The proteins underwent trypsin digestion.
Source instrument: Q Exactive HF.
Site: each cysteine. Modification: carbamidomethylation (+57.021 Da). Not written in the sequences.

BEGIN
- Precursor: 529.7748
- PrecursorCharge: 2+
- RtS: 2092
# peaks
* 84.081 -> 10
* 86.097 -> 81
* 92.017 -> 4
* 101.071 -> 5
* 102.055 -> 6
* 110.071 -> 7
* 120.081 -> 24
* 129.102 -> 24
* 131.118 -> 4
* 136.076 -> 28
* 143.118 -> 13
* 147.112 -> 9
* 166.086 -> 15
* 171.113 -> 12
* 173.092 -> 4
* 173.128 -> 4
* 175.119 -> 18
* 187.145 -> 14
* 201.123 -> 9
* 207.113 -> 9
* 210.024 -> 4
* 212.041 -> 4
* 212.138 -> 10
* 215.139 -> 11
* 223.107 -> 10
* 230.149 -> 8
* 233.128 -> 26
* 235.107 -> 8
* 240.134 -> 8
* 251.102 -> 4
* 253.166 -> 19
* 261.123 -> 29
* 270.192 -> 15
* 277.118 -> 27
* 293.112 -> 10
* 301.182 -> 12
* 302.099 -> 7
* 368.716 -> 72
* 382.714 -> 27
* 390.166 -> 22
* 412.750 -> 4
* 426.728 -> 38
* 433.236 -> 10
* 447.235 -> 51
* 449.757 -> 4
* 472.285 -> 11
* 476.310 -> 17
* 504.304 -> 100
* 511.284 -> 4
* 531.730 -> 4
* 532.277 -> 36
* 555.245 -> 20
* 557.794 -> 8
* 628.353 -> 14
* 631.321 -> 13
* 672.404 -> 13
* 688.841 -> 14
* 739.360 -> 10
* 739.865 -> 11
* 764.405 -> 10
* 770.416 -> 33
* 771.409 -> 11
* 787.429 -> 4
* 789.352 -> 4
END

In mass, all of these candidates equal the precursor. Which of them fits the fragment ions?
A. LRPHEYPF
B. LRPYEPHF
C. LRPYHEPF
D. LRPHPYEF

Option D.

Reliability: 95%
Assignments: immonium L/I (86.097) | immonium E (102.055) | immonium H (110.071) | immonium F (120.081) | immonium Y (136.076) | y1 (166.086) | b2-NH3 (253.166) | b2 (270.192) | y2-H2O (277.118) | b5^2 (301.182) | b6^2 (382.714) | PYE internal (390.166) | b7^2 (447.235) | a4 (476.310) | b4 (504.304) | y4 (555.245) | y6 (789.352)